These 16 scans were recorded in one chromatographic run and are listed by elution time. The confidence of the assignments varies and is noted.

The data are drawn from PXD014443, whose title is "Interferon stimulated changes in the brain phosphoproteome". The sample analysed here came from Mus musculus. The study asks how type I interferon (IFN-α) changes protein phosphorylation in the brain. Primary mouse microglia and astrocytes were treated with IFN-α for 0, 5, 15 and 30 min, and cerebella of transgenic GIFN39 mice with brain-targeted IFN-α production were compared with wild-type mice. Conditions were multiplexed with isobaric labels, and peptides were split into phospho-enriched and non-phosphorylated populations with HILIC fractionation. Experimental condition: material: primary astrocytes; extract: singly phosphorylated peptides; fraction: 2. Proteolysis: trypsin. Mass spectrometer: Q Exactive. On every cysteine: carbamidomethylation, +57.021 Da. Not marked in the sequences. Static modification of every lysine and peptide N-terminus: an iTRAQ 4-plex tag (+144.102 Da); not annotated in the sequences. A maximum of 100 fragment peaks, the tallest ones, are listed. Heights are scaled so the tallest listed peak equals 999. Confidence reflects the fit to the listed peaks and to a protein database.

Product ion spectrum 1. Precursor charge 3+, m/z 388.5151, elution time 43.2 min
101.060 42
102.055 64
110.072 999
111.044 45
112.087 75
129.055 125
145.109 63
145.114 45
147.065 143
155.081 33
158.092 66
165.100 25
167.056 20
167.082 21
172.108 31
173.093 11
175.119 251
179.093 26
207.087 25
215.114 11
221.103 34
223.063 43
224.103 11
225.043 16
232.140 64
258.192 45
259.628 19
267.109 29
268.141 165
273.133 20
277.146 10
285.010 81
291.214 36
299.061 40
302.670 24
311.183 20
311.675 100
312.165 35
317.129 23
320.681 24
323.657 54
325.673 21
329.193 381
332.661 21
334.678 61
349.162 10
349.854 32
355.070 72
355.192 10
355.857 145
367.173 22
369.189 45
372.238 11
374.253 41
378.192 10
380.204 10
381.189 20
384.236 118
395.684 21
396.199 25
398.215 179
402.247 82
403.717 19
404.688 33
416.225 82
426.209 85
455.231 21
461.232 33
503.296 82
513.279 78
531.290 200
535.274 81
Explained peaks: -
Top candidate: none found
Observed mass: 1162.523 Da

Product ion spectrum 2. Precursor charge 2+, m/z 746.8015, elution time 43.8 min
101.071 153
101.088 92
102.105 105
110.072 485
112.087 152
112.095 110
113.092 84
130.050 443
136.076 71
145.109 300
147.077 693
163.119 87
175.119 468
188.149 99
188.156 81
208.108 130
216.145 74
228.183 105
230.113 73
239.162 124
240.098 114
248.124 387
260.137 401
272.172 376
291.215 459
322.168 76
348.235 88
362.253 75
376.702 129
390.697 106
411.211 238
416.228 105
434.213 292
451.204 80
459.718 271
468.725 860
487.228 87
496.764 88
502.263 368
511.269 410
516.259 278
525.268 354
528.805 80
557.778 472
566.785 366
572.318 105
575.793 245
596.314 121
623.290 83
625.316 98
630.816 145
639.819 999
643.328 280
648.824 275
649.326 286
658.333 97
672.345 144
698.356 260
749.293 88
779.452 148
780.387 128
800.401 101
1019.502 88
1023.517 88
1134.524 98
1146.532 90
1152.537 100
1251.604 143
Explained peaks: -
Top candidate: unidentified
Observed mass: 1491.588 Da

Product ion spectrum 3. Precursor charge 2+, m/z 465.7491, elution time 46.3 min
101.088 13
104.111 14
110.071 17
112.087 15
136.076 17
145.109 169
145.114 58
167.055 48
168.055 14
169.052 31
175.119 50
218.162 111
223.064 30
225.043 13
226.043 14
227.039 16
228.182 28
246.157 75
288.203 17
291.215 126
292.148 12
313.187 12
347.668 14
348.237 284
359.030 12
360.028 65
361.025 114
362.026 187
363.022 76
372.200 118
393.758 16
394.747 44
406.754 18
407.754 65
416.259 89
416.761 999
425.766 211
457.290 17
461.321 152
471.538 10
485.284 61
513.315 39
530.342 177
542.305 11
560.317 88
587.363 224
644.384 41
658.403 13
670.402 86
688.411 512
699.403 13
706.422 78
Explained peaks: -
Top candidate: no peptide assigned
Observed mass: 929.484 Da

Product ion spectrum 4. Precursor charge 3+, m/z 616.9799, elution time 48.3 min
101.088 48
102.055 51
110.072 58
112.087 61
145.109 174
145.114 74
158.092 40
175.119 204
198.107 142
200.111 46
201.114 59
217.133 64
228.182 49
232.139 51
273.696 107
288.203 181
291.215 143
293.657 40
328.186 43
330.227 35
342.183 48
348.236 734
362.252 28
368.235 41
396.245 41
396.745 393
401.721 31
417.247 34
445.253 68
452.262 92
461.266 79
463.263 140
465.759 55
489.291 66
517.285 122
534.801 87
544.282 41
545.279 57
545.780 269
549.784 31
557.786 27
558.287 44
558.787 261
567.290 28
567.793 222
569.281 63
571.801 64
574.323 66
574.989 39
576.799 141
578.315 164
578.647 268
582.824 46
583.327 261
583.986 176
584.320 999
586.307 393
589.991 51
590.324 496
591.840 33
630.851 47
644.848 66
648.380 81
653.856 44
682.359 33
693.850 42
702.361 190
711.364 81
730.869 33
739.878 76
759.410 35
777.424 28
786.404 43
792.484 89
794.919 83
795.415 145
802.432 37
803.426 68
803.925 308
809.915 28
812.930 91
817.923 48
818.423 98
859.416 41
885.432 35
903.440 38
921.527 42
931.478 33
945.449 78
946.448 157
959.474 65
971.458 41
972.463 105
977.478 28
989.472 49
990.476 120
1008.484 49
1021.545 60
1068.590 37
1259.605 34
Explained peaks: -
Top candidate: unknown
Observed mass: 1847.918 Da

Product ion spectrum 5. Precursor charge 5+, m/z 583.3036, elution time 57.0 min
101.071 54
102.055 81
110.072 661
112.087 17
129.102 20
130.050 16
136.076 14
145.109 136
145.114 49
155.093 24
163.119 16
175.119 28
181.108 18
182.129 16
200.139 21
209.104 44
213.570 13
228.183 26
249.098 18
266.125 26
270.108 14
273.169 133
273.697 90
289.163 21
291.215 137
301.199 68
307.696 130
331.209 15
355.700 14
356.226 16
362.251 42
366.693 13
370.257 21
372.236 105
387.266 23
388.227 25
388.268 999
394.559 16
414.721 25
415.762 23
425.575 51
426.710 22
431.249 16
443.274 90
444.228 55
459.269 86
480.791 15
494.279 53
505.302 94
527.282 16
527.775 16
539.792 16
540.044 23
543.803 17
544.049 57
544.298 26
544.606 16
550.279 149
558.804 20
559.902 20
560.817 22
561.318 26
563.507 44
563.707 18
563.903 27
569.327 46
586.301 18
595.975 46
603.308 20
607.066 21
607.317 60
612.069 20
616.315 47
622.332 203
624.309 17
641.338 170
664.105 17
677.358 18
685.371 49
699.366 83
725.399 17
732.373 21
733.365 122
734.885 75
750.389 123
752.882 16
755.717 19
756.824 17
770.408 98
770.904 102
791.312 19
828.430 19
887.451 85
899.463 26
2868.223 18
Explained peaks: 291.22 -> y1 +K, 388.27 -> y2 +P, 505.30 -> y6++, 569.33 -> y7++ +Q, 425.58 -> y8+++ +H, 273.17 -> b1 +Q, 372.24 -> b2 +V, 443.27 -> b3 +A, 370.26 -> y2-H2O, 560.82 -> y7-NH3++, 641.34 -> b5-H2O, 699.37 -> b11-H3PO4++, 734.89 -> b12-H3PO4++, 770.41 -> b13-H3PO4++, 563.51 -> parent-H3PO4^5, 181.11 -> internal-AH-CO, 209.10 -> internal-AH, 266.13 -> internal-HQ, 459.27 -> internal-AKD, 622.33 -> internal-YAKD, 101.07 -> imm(Q), 102.06 -> imm(E), 110.07 -> imm(H), 136.08 -> imm(Y), 145.11 -> intact tag, 561.32 -> y7-NH3++ M+1, 563.71 -> parent-H3PO4^5 M+1, 563.90 -> parent-H3PO4^5 M+2, 770.90 -> b13-H3PO4++ M+1
Top candidate: QVAESPKNGS(ph)EAAHQYAKDPK selected as M+1 (highly likely)
Formula: C112[13C]12H200N33[15N]4O41P; Observed mass: 2911.482 Da (M+1 peak)

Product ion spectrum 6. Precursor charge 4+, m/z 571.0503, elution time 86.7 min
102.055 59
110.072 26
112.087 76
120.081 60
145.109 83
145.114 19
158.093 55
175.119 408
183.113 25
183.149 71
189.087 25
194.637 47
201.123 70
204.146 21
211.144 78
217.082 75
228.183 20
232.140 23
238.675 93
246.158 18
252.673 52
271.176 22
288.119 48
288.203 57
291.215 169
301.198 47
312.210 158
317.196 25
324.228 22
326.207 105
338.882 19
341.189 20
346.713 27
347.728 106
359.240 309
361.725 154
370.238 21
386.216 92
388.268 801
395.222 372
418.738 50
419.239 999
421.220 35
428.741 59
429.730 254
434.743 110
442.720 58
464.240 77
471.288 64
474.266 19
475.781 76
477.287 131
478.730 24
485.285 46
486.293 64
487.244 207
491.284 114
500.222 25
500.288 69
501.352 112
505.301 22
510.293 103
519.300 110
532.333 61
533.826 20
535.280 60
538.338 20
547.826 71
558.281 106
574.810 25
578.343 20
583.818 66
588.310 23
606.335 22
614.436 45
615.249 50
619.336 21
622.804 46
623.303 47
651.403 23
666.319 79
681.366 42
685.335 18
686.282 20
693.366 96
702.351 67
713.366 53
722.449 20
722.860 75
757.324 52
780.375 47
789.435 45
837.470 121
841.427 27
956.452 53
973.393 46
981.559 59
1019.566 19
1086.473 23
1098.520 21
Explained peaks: 175.12 -> y1 +R, 288.20 -> y2 +L, 359.24 -> y3 +A, 474.27 -> y4 +D, 588.31 -> y5 +N, 702.35 -> y6 +N, 429.73 -> y7++ +R, 232.14 -> b1 +S, 252.67 -> b2++ +K, 651.40 -> b3 +F, 326.21 -> b3++, 722.45 -> b4 +A, 361.73 -> b4++, 837.47 -> b5 +D, 419.24 -> b5++, 475.78 -> b6++ +L, 519.30 -> b7++ +S, 583.82 -> b8++ +E, 619.34 -> b9++ +A, 158.09 -> y1-NH3, 271.18 -> y2-NH3, 841.43 -> y7-NH3, 421.22 -> y7-NH3++, 713.37 -> y13-H2O++, 1019.57 -> b7-H2O, 510.29 -> b7-H2O++, 574.81 -> b8-H2O++, 204.15 -> a1, 288.12 -> internal-SEA, 500.22 -> internal-RNND, 606.34 -> internal-KFAD, 102.06 -> imm(E), 112.09 -> imm(R-NH3), 120.08 -> imm(F), 145.11 -> intact tag
Top candidate: SKFADLSEAANRNNDALR selected as M+1 (highly likely)
Formula: C90[13C]6H158N30[15N]2O32; Observed mass: 2280.172 Da (M+1 peak)

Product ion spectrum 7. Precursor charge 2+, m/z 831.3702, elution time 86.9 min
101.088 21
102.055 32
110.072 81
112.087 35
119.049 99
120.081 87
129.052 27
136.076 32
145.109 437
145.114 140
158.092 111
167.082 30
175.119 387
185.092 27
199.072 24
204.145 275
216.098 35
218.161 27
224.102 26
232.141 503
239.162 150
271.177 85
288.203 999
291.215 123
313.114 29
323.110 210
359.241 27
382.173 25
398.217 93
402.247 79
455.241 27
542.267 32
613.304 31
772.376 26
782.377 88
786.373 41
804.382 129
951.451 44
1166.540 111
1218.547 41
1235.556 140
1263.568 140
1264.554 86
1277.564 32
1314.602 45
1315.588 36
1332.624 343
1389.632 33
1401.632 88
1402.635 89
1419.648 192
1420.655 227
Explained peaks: 175.12 -> y1 +R, 288.20 -> y2 +L, 951.45 -> y8, 1315.59 -> y11 +FCG, 1402.64 -> y12 +S, 158.09 -> y1-NH3, 271.18 -> y2-NH3, 232.14 -> a1, 102.06 -> imm(E), 112.09 -> imm(R-NH3), 120.08 -> imm(F), 145.11 -> intact tag
Top candidate: DSFCGCSSSEILR (about even)
Observed mass: 1660.726 Da

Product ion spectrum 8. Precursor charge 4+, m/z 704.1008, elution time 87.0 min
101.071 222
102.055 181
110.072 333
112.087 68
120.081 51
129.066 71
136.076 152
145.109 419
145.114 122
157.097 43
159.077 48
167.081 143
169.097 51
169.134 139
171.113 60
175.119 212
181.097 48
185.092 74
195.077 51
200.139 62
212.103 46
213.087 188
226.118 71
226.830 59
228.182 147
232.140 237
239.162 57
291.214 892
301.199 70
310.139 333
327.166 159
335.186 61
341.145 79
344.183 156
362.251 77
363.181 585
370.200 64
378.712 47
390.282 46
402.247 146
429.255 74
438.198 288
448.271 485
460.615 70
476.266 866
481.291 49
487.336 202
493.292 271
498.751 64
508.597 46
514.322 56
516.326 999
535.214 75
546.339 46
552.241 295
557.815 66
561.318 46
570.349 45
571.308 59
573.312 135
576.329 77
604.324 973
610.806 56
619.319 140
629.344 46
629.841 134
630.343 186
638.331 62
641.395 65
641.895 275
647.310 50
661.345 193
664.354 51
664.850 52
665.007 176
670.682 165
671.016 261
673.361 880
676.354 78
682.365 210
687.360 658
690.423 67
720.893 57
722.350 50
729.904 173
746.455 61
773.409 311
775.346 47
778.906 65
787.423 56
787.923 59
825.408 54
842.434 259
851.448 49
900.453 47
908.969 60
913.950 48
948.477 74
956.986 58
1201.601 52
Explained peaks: -
Top candidate: none found
Observed mass: 2812.374 Da

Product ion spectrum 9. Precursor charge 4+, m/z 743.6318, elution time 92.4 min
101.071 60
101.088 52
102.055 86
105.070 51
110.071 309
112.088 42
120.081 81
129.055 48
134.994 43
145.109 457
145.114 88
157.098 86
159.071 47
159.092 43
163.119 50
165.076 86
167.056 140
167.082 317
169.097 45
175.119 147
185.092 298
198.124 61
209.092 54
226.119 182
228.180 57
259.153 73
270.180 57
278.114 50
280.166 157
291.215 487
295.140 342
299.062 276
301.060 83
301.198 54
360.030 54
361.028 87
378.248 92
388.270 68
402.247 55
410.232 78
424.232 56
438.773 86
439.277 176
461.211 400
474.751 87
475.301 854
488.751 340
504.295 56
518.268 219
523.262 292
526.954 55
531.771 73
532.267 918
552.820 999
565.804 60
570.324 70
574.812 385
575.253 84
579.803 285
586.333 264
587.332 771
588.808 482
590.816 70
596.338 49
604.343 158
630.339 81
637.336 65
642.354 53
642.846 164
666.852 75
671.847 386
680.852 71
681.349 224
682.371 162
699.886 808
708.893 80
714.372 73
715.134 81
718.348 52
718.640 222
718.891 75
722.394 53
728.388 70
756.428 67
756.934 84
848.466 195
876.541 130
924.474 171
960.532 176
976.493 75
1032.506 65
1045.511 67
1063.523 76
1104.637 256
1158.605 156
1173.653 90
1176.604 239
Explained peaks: -
Top candidate: no reliable match
Observed mass: 2970.498 Da

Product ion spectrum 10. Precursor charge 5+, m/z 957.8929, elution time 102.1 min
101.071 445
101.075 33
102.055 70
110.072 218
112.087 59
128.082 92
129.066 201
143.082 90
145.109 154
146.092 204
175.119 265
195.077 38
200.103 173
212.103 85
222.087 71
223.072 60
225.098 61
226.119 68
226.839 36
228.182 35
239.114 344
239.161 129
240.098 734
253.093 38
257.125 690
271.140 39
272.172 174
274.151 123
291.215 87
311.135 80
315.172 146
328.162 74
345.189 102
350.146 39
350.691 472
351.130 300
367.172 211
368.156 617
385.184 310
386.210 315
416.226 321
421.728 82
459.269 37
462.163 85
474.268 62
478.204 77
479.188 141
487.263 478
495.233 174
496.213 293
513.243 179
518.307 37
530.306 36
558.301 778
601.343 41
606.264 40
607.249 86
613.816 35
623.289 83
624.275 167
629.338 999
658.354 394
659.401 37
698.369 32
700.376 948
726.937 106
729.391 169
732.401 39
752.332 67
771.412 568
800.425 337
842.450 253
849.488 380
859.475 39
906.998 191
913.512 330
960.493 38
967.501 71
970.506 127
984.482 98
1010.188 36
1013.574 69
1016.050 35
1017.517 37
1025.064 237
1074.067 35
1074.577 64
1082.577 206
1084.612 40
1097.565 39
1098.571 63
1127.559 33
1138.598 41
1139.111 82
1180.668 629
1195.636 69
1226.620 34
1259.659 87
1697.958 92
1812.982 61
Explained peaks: -
Top candidate: unknown
Observed mass: 4784.428 Da

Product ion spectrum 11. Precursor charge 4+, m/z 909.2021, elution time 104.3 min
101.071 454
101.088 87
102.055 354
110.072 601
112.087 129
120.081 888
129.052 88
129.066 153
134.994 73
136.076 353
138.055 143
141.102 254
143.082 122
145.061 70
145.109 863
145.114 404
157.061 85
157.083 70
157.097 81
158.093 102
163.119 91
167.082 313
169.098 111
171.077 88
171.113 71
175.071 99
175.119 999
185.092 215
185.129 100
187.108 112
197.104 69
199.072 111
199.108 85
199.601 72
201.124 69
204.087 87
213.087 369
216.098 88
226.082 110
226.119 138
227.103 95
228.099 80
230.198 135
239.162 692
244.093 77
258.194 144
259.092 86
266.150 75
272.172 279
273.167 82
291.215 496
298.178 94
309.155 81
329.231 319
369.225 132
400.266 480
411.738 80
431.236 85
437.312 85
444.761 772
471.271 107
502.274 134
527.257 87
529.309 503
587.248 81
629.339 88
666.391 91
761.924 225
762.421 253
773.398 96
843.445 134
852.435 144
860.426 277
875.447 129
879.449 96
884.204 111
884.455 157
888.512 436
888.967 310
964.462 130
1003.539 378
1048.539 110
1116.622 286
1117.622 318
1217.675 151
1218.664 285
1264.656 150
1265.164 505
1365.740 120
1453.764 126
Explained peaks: -
Top candidate: not identified
Observed mass: 3632.779 Da

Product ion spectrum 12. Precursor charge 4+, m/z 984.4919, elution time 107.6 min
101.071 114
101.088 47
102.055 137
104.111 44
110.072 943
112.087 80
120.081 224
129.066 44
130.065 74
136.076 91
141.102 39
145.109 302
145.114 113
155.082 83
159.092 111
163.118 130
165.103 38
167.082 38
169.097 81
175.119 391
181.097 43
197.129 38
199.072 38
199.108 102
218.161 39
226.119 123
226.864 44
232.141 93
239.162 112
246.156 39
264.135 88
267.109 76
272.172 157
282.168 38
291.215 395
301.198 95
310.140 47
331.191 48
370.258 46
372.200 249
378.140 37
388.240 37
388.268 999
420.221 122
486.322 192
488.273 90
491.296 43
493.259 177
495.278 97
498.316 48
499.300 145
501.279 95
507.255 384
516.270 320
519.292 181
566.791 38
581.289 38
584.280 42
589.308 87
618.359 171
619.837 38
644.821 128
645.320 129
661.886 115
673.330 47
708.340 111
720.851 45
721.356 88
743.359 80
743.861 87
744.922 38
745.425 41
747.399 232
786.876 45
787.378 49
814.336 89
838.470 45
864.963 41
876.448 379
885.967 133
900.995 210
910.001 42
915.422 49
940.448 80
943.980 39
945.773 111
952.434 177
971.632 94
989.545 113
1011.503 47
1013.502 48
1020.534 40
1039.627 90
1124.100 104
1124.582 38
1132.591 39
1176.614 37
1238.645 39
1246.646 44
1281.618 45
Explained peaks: -
Top candidate: no confident match
Observed mass: 3933.938 Da

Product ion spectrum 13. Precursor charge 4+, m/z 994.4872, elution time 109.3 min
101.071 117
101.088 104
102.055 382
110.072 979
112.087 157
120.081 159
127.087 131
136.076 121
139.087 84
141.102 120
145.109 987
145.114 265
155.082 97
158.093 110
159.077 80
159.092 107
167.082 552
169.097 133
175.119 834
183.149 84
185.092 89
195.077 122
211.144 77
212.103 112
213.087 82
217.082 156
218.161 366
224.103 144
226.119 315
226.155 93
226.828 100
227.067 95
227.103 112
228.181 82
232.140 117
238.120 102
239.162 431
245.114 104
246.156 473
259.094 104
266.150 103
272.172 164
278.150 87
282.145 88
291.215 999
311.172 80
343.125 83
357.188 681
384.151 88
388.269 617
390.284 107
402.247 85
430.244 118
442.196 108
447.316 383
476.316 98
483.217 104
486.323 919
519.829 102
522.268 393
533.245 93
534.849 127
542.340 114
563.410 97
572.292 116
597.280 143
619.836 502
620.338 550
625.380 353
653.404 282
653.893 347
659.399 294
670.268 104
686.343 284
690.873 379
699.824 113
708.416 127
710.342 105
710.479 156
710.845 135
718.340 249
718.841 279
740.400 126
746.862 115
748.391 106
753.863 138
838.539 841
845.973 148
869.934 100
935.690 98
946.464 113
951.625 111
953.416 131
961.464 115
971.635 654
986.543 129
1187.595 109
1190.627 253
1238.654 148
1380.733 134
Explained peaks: -
Top candidate: no confident match
Observed mass: 3973.920 Da

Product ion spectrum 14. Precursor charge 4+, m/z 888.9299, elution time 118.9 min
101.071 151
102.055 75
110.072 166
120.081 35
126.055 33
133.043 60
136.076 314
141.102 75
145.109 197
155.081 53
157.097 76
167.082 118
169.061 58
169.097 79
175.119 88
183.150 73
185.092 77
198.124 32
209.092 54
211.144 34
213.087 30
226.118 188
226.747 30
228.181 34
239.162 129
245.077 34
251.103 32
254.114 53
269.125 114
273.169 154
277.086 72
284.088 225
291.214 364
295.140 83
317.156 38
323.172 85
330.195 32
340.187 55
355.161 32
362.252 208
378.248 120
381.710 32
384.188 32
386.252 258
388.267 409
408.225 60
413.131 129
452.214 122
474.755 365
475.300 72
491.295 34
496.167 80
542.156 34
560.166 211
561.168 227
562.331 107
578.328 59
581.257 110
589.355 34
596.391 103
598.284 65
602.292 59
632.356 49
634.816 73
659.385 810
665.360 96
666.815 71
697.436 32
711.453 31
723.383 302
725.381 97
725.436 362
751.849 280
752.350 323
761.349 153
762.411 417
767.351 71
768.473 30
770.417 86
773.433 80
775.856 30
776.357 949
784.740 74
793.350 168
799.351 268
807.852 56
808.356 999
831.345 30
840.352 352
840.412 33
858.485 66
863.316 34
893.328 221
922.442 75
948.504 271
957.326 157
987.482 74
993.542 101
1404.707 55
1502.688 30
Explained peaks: -
Top candidate: no peptide assigned
Observed mass: 3551.690 Da

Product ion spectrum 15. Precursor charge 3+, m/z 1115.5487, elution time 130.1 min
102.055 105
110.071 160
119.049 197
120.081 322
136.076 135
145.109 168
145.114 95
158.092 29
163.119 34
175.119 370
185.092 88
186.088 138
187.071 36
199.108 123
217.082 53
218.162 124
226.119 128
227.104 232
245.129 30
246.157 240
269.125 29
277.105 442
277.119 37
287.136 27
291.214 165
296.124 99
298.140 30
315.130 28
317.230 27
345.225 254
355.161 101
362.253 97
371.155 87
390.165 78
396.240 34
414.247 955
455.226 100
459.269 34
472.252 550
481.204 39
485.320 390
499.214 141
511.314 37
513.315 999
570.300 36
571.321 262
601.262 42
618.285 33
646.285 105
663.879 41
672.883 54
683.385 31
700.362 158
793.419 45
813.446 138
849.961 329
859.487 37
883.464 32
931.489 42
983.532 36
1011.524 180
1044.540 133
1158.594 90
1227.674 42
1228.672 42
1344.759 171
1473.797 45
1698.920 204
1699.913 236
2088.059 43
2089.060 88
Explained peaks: -
Top candidate: unassigned
Observed mass: 3343.624 Da

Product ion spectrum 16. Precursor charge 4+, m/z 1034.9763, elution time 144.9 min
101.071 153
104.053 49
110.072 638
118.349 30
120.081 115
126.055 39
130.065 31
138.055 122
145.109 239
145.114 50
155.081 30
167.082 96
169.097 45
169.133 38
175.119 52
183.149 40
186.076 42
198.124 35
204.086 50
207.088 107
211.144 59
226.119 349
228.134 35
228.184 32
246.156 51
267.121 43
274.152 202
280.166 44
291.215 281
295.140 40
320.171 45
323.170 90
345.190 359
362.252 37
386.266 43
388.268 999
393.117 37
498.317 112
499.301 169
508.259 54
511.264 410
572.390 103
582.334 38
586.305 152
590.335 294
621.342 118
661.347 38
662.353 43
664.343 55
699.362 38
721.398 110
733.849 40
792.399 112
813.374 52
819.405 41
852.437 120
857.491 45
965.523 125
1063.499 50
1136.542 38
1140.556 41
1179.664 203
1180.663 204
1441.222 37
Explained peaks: -
Top candidate: no confident match
Observed mass: 4135.876 Da